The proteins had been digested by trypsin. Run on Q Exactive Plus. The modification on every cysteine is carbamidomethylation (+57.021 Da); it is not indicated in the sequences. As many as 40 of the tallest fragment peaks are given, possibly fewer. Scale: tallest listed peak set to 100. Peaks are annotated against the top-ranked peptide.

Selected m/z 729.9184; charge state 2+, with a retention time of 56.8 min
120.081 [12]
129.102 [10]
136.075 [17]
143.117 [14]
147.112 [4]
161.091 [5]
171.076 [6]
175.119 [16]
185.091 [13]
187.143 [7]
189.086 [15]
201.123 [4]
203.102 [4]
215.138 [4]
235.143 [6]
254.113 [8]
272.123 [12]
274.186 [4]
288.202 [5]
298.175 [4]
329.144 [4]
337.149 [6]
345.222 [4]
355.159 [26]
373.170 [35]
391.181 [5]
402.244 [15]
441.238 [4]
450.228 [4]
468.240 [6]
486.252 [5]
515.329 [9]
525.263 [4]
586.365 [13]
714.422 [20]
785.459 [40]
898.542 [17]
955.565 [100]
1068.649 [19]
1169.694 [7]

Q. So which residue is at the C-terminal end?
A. Arginine, symbol R.

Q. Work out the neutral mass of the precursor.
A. It is 1457.822 Da, since (m/z − 1.00728) × 2 gives that value.

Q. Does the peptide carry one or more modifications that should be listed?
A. No, none.

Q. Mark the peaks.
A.
y1: 175.119
y2: 274.186
y3: 345.222
y4: 402.244
y5: 515.329
y6: 586.365
y7: 714.422
y8: 785.459
y9: 898.542
y10: 955.565
y11: 1068.649
y12: 1169.694
b2: 189.086
b4: 391.181
b2-H2O: 171.076
b3-H2O: 272.123
b4-H2O: 373.170
b5-H2O: 486.252
a2: 161.091
TT-H2O internal: 185.091
TI-CO internal: 187.143
TT internal: 203.102
TI internal: 215.138

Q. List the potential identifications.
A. STTTIGLAQALGAVR, probability 0.99

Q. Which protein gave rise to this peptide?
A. formate--tetrahydrofolate ligase (FTHFS, B7G9X0), residues 103 to 117.

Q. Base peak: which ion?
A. Peak m/z 955.565 -> y10: the last 10 residues (GLAQALGAVR), charge 1+.

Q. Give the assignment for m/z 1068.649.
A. m/z 1068.649 is identified as y11, representing the last 11 residues (IGLAQALGAVR), charge 1+.

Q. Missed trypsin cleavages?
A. No missed sites.